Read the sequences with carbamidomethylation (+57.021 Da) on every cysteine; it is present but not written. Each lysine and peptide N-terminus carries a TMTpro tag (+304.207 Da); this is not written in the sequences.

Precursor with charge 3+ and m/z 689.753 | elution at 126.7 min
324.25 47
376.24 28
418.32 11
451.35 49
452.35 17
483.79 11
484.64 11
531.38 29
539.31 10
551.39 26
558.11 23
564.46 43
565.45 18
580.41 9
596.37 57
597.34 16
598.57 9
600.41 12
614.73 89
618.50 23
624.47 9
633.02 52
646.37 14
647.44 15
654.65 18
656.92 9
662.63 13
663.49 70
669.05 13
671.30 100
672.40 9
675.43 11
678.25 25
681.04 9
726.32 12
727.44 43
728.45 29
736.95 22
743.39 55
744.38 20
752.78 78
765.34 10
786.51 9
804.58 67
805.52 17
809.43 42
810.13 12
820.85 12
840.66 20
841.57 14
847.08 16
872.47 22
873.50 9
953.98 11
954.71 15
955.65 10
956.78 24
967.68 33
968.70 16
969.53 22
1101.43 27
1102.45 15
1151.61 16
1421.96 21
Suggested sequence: RADPEAGLLLYLK [0.99]
Modified residues: only the fixed ones; Molecular formula: C83[13C]14H161N19[15N]4O25; Matched intensity: 41%; Cleavages seen: 7 of 12; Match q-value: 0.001; Organism: Homo sapiens; Measured neutral mass: 2066.237 Da
Marked peaks: y1 at 451.35, y2 at 564.46, y3 at 727.44, y4 at 840.66, y9 2+ at 662.63, b3 at 647.44, b3 2+ at 324.25, b8 2+ at 558.11, b9 2+ at 614.73, b10 2+ at 671.30, b11 2+ at 752.78, b12 2+ at 809.43, b11-H2O 2+ at 743.39, y1 13C at 452.35, y2 13C at 565.45, y4 13C at 841.57

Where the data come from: The sample was prepared from Homo sapiens. Recorded for this sample: strain: HEK293T; material: cell lysate, soluble fraction after heating; treatment: thermal gradient 42-62 °C (PISA); fraction: 2. Protease used: trypsin. The spectra come from Orbitrap Eclipse, and fragmentation was by CID. Fragment m/z values are accurate only to about 0.5.